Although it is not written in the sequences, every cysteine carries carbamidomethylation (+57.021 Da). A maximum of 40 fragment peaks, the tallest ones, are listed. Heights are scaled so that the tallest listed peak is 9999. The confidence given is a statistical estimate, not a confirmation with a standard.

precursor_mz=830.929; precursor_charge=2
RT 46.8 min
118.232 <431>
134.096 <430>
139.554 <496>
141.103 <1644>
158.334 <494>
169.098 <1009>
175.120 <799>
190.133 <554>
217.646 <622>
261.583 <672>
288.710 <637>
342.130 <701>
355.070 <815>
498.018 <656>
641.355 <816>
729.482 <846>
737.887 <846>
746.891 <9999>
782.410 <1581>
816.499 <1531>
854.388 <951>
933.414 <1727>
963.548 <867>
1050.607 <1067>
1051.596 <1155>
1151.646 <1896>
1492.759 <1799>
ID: PAPDETSFSEALLKR
Probability correct: 0.99
Chemical formula: C73H117N19O25; Bonds covered: 6 of 14; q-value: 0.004; Protein match: Interleukin enhancer-binding factor 2 (ILF2, Q12905); Taxon: Homo sapiens; Neutral mass: 1659.843 Da; Order taken from the database: P3-E5, S7-F8, S9-K14
Annotated peaks:
  175.120 y1
  816.499 y7
  1050.607 y9
  1151.646 y10
  746.891 y13++
  782.410 y14++
  169.098 b2
  737.887 y13-H2O++
  141.103 a2
  342.130 int(PDE)

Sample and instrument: Source organism: Homo sapiens. Experimental condition: strain: RPMI8226; material: myeloma cell line immunoprecipitate; genotype: transfected with HA-EZH2 plasmid; treatment: anti-HA immunoprecipitation (bait HA-EZH2); extract: anti-HA immunoprecipitate, SDS-PAGE gel band, trypsin digest. Proteolysis: trypsin. Precursors were fragmented using HCD; instrument: LTQ Orbitrap.